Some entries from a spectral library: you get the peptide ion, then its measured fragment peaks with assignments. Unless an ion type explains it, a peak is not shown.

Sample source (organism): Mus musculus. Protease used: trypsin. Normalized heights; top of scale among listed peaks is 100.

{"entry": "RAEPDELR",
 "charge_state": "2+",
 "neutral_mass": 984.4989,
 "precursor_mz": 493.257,
 "moz": [102.055, 112.088, 158.092, 175.119, 288.203, 357.187, 417.247, 484.744, 569.267, 629.326, 829.408],
 "height": [22, 16, 25, 100, 71, 24, 33, 62, 57, 23, 20],
 "annotation": ["E immonium", "R-NH3 immonium", "y1-NH3", "y1", "y2", "b3", "y3", "precursor-NH3²⁺", "b5", "y5", "y7"]}
Certainty: near certain, 98%

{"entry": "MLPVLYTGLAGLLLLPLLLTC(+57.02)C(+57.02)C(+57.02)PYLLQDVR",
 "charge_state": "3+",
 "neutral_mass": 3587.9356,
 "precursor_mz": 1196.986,
 "moz": [169.133, 175.118, 183.149, 197.129, 211.144, 217.137, 245.132, 274.187, 310.212, 324.228, 389.214, 437.312, 441.253, 517.273, 554.337, 630.356, 717.404, 743.442, 875.469, 1003.554, 1116.606, 1163.587, 1229.689, 1230.692, 1323.612, 1342.779, 1455.852, 1483.657, 1584.697, 1697.777, 2020.983],
 "height": [18, 33, 36, 25, 62, 25, 17, 96, 39, 62, 31, 22, 21, 41, 21, 48, 21, 33, 17, 100, 19, 43, 21, 24, 39, 32, 20, 49, 61, 30, 17],
 "annotation": ["int. PV-CO", "y1", "int. LP-CO", "int. PV", "int. LP", "a2", "b2", "y2", "int. LPV", "int. LLP", "y3", "int. LLLP", "b4", "y4", "b5", "y5", "b6", "y6", "b8", "y8", "b11", "y9", "b12", "b12 M+1", "y10", "b13", "b14", "y11", "y12", "y13", "y16"]}
Certainty: near certain, 99%

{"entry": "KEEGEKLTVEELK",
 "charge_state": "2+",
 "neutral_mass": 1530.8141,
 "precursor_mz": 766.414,
 "moz": [129.102, 130.086, 147.113, 240.134, 260.197, 371.229, 387.186, 389.238, 518.282, 573.250, 637.840, 638.347, 693.862, 701.349, 702.361, 702.869, 718.399, 757.408, 757.906, 831.496, 959.591, 1145.645, 1146.639, 1272.629, 1274.674, 1275.682, 1386.721],
 "height": [100, 25, 52, 31, 53, 16, 11, 13, 16, 14, 13, 17, 23, 11, 21, 25, 20, 12, 37, 16, 12, 16, 18, 15, 15, 23, 16],
 "annotation": ["y1-H2O", "y1-NH3", "y1", "b2-H2O", "y2", "y3-H2O", "b3", "y3", "y4", "b5", "y11²⁺", "y11²⁺ M+1", "y12-NH3²⁺", "b6", "y12²⁺", "y12²⁺ M+1", "y6", "precursor-H2O²⁺", "precursor-NH3²⁺", "y7", "y8", "y10", "y10 M+1", "b11", "y11", "y11 M+1", "y12-NH3"]}
Certainty: near certain, 99%